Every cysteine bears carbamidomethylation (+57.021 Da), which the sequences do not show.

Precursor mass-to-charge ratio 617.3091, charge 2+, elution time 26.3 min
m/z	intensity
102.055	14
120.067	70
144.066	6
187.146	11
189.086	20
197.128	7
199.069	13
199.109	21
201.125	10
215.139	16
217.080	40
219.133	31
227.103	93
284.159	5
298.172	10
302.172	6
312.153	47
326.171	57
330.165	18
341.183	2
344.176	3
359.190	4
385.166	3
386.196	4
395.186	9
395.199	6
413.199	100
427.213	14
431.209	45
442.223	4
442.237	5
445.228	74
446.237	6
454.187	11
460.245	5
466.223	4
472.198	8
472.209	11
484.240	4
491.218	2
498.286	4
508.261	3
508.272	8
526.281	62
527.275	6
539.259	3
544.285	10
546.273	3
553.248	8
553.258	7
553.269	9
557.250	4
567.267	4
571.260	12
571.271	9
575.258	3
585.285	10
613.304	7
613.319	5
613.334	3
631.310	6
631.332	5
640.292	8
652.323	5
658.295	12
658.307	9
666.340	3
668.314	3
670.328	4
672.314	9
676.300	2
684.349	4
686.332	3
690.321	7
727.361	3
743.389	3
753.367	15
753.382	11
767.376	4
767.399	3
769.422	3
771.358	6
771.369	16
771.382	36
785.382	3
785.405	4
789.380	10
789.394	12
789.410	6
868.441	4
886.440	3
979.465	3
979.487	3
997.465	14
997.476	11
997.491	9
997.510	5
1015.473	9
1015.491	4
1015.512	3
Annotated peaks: y1-18 = 102.055; y1 = 120.067; a2 = 189.086; int(TL-18) = 197.128; b2-18 = 199.069; y2-18 = 201.125; int(TL) = 215.139; b2 = 217.080; y2 = 219.133; int(PE) = 227.103; a3 = 302.172; b3-18 = 312.153; int(PEV) = 326.171; b3 = 330.165; int(TISG) = 359.190; b4-18 = 413.199; y4-18 = 427.213; b4 = 431.209; y4 = 445.228; b5-18 = 526.281; b5 = 544.285; y5 = 546.273; y6-18 = 585.285; b6-18 = 613.319; b6 = 631.332; b7-18 = 670.328; y7-18 = 672.314; y7 = 690.321; b8-18 = 771.382; y8-18 = 785.405; b8 = 789.394; b9-18 = 868.441; b9 = 886.440; b10-18 = 997.491; b10 = 1015.491
Putative peptide: DTLTISGTPEVT
Confidence in the match: firm
Formula: C52H88N12O22
Matched intensity: 67%
Bond coverage: 10 of 11
Termini: one end was not made by the enzyme
Order not shown by the fragments: D1-T2

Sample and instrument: The proteins had been digested by trypsin. Mass spectrometer: TripleTOF 6600.